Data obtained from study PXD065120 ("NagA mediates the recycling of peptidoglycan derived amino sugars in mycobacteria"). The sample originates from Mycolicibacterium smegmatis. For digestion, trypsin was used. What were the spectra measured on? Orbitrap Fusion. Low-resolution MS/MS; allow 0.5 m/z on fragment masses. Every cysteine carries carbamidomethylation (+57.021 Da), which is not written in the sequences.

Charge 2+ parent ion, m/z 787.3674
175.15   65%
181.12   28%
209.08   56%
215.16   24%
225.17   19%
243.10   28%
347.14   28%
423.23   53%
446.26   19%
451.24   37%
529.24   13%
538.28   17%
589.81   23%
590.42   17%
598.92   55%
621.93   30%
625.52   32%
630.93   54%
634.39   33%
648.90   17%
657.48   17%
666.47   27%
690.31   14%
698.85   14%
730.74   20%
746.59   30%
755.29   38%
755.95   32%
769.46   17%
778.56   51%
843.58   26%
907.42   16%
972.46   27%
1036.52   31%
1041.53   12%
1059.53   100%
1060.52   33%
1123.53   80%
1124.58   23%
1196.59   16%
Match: IEAHSENTVM[+15.9949]VGDR (99%)
PTMs: oxidation on M10
Elemental formula: C63H104N20O25S
Precursor error: +0.0 ppm
Intensity explained: 48%
Bond coverage: 9 of 13
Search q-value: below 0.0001
Neutral mass: 1572.720 Da
Stretches of unproven order: N7-M10, G12-D13
Peak identities:
| m/z | ion |
|---|---|
| 175.15 | y1 |
| 215.16 | a2 |
| 225.17 | b2-18 |
| 243.10 | b2 |
| 347.14 | y3 |
| 423.23 | a4 |
| 446.26 | y4 |
| 451.24 | b4 |
| 538.28 | b5 |
| 630.93 | y11^2 |
| 657.48 | y12-18^2 |
| 666.47 | y12^2 |
| 730.74 | y13^2 |
| 778.56 | parent-18^2 |
| 907.42 | y8 |
| 1036.52 | y9 |
| 1123.53 | y10 |
| 1124.58 | y10 iso1 |